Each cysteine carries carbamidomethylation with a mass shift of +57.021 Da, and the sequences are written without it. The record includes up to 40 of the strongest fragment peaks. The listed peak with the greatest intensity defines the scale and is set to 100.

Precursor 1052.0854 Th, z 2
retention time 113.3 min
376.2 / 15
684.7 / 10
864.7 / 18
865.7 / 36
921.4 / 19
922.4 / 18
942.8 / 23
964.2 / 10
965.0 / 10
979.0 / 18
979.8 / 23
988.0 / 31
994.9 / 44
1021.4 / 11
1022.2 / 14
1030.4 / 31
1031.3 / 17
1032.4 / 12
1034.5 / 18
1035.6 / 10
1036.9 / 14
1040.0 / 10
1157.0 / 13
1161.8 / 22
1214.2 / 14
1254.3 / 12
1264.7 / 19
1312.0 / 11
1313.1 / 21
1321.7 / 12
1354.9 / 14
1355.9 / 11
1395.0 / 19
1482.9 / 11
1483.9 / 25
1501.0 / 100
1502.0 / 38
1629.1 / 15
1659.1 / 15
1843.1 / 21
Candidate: DFIVKPFQADRVLEAINK
Probability correct: 99%
Calculated mass: 2102.1524 Da | Precursor mass error: +1.8 ppm | Share of listed intensity explained: 48% | Backbone bonds with an ion: 9 of 17 | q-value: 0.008 | Taxon: Bacillus subtilis | Neutral mass: 2102.156 Da | Order not shown by the fragments: P6-D10, R11-E14, N17-K18
Peak annotations:
- y15++, 864.7
- b15++, 865.7
- y16++, 921.4
- y8, 942.8
- y17++, 994.9
- b10, 1161.8
- y13-H2O, 1482.9
- y13-NH3, 1483.9
- y13, 1501.0
- y13 isotope, 1502.0
- y14, 1629.1
- b14, 1659.1
- b16, 1843.1

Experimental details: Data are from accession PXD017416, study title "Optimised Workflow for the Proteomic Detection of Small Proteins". Species: Bacillus subtilis subsp. subtilis str. 168. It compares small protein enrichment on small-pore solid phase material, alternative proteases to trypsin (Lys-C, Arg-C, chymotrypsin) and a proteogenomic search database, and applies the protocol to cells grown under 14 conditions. The sample: strain: 168 trp+; material: cells; extract: Lys-C digest; method: LTQ Orbitrap Elite, CID. Digested with trypsin. Acquired with CID fragmentation. Fragment masses are of low resolution, good to about 0.5 m/z.